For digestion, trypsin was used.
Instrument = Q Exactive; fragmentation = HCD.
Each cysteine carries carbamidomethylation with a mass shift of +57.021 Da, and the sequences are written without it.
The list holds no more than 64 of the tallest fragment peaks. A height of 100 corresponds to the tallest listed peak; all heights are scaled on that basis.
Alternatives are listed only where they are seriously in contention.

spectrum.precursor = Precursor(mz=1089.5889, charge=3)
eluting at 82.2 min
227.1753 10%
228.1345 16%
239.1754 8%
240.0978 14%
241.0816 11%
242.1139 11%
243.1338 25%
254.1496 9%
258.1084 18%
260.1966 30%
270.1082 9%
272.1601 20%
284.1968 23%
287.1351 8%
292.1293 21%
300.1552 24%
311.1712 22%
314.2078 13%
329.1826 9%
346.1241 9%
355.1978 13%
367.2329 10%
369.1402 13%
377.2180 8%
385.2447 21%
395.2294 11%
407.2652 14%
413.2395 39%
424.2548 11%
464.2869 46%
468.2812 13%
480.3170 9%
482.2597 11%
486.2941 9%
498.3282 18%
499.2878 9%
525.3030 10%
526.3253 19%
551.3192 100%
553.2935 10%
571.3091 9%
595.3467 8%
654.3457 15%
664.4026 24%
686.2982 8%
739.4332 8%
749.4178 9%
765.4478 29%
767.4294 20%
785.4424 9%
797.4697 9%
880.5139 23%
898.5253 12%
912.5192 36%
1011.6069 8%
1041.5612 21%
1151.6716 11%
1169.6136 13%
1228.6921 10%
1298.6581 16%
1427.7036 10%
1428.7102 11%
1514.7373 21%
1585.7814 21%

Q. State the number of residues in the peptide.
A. 31 residues long.

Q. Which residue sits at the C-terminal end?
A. It is lysine (K).

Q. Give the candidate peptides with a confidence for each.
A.
- LGLELSATLLTGLLNTAASEEQEFTISGFLK, probability 99%

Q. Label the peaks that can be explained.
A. {"internal LL": 227.1753, "internal LN": 228.1345, "internal EQ-H2O": 240.0978, "internal LE": 243.1338, "internal LSA-H2O": 254.1496, "internal EQ": 258.1084, "y2": 260.1966, "internal LSA": 272.1601, "b3": 284.1968, "internal NTA": 287.1351, "internal SGF": 292.1293, "internal GLE": 300.1552, "internal LNT-H2O": 311.1712, "internal LNT": 329.1826, "internal SEE": 346.1241, "a4": 385.2447, "b4-H2O": 395.2294, "y3": 407.2652, "b4": 413.2395, "y4": 464.2869, "a5": 498.3282, "b5": 526.3253, "y5": 551.3192, "b6-H2O": 595.3467, "y6": 664.4026, "y7": 765.4478, "b8-H2O": 767.4294, "b8": 785.4424, "b9-H2O": 880.5139, "b9": 898.5253, "y8": 912.5192, "b10": 1011.6069, "y9": 1041.5612, "b12-H2O": 1151.6716, "y10": 1169.6136, "y11": 1298.6581, "y12": 1427.7036, "y12 iso1": 1428.7102, "y13": 1514.7373, "y14": 1585.7814}

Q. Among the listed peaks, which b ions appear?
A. b3, b4, b5, b8, b9 and b10.